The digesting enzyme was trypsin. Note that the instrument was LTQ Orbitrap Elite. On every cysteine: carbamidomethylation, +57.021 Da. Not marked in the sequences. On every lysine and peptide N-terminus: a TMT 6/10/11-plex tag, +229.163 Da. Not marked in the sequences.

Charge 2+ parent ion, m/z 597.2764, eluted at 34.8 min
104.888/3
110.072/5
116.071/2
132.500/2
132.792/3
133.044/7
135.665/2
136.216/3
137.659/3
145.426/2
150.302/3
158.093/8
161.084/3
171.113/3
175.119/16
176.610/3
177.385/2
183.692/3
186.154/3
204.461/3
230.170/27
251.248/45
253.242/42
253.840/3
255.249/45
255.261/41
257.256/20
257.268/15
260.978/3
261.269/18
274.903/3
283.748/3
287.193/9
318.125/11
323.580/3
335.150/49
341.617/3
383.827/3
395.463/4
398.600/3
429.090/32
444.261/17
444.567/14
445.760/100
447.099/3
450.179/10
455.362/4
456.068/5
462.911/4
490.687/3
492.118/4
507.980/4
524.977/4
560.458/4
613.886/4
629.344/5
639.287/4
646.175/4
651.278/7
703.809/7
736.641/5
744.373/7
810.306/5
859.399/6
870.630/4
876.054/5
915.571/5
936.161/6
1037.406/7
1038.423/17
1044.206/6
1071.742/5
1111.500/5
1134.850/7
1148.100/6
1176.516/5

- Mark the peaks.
  175.119,y1 +R
335.150,y2 +C
450.179,y3 +D
810.306,y7
287.193,b1 +G
629.344,b5
744.373,b6 +N[+0.9840]
859.399,b7 +D
158.093,y1-NH3
318.125,y2-NH3
133.044,C(cam) immonium
230.170,cleaved tag

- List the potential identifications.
    GPTGSN[+0.9840]DCR [99%]